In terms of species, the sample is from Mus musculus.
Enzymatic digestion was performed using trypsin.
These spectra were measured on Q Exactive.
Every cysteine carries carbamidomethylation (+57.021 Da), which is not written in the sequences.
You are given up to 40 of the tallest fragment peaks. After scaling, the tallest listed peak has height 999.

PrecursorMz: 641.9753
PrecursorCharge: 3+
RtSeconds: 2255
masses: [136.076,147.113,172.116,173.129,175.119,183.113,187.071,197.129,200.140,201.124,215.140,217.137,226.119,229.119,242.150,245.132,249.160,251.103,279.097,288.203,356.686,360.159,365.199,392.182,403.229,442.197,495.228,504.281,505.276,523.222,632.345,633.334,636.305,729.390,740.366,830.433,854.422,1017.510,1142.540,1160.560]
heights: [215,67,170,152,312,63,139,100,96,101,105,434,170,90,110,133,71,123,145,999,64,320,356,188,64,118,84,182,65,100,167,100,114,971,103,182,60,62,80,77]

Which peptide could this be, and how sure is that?
MLDYLQGSGETPQTDIR (prob. 99%)

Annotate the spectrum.
136.076 -> immonium Y, 175.119 -> y1, 187.071 -> internal GE, 201.124 -> internal LD-CO, 217.137 -> a2, 226.119 -> internal PQ, 229.119 -> internal LD, 242.150 -> internal LQ, 245.132 -> b2, 251.103 -> internal DY-CO, 279.097 -> internal DY, 288.203 -> y2, 356.686 -> y6-NH3 2+, 360.159 -> b3, 365.199 -> y6 2+, 392.182 -> internal LDY, 403.229 -> y3, 442.197 -> internal PQTD, 495.228 -> a4, 504.281 -> y4, 523.222 -> b4, 636.305 -> b5, 729.390 -> y6, 830.433 -> y7, 1142.540 -> y11-H2O, 1160.560 -> y11

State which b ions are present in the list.
b2, b3, b4 and b5.

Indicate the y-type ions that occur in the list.
y1, y2, y3, y4, y6, y7 and y11.